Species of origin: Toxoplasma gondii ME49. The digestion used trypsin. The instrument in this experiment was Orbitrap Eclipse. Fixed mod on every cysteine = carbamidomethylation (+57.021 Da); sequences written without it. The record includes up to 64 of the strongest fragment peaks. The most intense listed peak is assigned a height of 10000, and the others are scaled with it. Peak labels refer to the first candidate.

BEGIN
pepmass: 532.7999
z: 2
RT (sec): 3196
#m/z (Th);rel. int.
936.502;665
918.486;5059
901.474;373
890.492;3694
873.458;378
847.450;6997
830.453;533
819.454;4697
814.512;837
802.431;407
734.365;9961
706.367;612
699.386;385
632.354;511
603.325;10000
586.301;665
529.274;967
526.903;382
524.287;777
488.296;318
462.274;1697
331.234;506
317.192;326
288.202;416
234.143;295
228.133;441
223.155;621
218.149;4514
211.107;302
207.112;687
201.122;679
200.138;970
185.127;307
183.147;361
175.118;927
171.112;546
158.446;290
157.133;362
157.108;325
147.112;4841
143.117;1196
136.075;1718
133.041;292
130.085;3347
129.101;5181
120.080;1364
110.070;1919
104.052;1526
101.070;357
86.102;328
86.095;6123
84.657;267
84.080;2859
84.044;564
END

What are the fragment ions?
* 147.112 = y1 +K
* 218.149 = y2 +A
* 331.234 = y3 +L
* 462.274 = y4 +M
* 488.296 = b4
* 603.325 = b5 +D
* 734.365 = b6 +M
* 847.450 = b7 +L
* 918.486 = b8 +A
* 129.101 = y1-H2O
* 130.085 = y1-NH3
* 200.138 = y2-H2O
* 201.122 = y2-NH3
* 586.301 = b5-NH3
* 706.367 = a6
* 819.454 = a7
* 890.492 = a8
* 524.287 = p-NH3 2+
* 157.133 = int LA-CO
* 185.127 = int LA
* 84.080 = immonium K-NH3
* 86.095 = immonium L/I
* 104.052 = immonium M
* 120.080 = immonium F

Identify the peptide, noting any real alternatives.
RLFADMLAK
Confidence: secure
Competing matches: none found